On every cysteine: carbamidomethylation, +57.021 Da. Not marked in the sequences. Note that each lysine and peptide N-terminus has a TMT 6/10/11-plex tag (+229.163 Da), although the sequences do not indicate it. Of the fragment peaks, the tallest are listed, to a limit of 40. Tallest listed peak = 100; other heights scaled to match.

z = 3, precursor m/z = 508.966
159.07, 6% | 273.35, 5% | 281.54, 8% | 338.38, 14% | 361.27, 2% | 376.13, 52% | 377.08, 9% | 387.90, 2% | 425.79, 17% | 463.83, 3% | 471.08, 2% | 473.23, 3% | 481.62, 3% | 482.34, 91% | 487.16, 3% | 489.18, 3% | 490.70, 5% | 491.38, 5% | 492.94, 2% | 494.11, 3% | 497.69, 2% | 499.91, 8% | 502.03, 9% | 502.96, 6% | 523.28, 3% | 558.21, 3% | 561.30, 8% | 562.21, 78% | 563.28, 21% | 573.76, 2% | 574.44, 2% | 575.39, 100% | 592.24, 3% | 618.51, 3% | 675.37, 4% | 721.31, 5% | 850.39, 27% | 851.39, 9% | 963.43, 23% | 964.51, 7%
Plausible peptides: {"GTGLYELWK": 0.99}
Elemental formula: C67[13C]8H115N13[15N]2O18; Measured neutral mass: 1523.876 Da; Residues whose order the peaks leave open: G1-L4
Matched peaks: 159.07 [imm W], 338.38 [y3(2+)], 361.27 [b5(2+)], 376.13 [y1], 377.08 [y1+i], 425.79 [b6(2+)], 473.23 [b7-H2O(2+)], 482.34 [b7(2+)], 558.21 [b4], 562.21 [y2], 563.28 [y2+i], 575.39 [b8(2+)], 675.37 [y3], 721.31 [b5], 850.39 [b6], 851.39 [b6+i], 963.43 [b7], 964.51 [b7+i]

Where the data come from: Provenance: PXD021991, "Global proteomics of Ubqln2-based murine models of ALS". The study's record names Homo sapiens and Mus musculus. Conditions of this sample: material: hippocampus; tmt channels: Ubqln2 knockout and wild type littermates mixed; method: TMT10-plex SPS-MS3, Orbitrap Fusion; fraction: 4. The peptides come from proteins digested with trypsin. Tandem mass spectra were obtained by CID. MS2 resolution: low (0.5 m/z tolerance).